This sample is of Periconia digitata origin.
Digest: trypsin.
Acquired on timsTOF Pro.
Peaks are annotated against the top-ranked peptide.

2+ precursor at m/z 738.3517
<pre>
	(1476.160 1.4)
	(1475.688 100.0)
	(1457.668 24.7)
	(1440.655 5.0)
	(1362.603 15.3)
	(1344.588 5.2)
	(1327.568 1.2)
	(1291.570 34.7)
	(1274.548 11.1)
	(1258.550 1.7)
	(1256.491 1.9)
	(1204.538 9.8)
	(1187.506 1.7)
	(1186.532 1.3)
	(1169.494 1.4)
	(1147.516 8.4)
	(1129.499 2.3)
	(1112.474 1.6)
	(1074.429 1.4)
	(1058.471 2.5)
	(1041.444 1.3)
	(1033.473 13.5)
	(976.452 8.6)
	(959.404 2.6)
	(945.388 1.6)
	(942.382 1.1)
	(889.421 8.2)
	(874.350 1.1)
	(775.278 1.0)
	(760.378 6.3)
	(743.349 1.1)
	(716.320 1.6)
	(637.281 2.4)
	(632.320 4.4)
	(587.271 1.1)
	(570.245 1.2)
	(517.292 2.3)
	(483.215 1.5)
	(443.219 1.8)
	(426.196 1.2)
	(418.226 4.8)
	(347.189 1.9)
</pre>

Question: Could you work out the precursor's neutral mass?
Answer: From (m/z − 1.00728) × 2 we get 1474.689 Da.

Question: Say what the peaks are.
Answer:
  347.189 y3
  418.226 y4
  517.292 y5
  632.320 y6
  760.378 y7
  889.421 y8
  976.452 y9
  1033.473 y10
  1147.516 y11
  1204.538 y12
  1291.570 y13
  1362.603 y14
  443.219 b5
  587.271 b7
  716.320 b8
  959.404 b10
  1058.471 b11
  1129.499 b12
  1258.550 b13
  743.349 y7-NH3
  1186.532 y12-H2O
  1187.506 y12-NH3
  1274.548 y13-NH3
  637.281 y13-H2O++
  1344.588 y14-H2O
  426.196 b5-NH3
  483.215 b6-NH3
  570.245 b7-NH3
  942.382 b10-NH3
  1041.444 b11-NH3
  1112.474 b12-NH3
  1475.688 p

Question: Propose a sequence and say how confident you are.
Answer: IASGNGSEQDVAEAK
Confidence: 99%

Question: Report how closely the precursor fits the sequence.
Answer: We calculate m/z 738.3523, so the error is -0.8 ppm.

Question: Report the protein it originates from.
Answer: ATP synthase subunit delta, mitochondrial (PDIGIT_LOCUS7522, A0A9W4XVF5), residues 181 to 195.

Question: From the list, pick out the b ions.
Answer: b5, b7, b8, b10, b11, b12 and b13.